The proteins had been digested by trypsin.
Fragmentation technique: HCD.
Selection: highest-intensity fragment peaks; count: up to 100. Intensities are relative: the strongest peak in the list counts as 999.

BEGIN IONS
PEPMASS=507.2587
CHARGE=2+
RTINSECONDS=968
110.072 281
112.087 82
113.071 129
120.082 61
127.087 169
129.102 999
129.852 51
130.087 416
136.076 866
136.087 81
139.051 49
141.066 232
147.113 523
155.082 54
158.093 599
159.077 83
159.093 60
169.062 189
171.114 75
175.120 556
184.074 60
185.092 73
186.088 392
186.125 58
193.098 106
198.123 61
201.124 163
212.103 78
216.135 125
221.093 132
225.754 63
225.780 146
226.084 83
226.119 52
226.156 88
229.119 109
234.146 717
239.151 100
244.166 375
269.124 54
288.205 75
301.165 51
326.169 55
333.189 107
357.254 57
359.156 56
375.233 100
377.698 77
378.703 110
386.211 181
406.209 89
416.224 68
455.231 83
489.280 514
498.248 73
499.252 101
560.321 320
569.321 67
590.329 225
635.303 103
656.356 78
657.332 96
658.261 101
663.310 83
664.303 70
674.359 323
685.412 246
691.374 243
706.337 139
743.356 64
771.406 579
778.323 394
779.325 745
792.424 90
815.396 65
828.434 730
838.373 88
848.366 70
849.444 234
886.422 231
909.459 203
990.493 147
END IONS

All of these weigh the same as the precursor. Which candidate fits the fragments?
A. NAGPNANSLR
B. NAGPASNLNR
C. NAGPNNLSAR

Answer: A, NAGPNANSLR.

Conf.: 99%
What each peak is:
175.120: y1
288.205: y2
375.233: y3
489.280: y4
560.321: y5
674.359: y6
771.406: y7
386.211: y7++
828.434: y8
186.088: b2
656.356: y6-H2O
657.332: y6-NH3
377.698: y7-NH3++
406.209: y8-NH3++
169.062: b2-NH3
226.084: b3-NH3
158.093: a2
498.248: parent-H2O++
226.119: internal AGP
269.124: internal GPN
112.087: Imm-R-NH3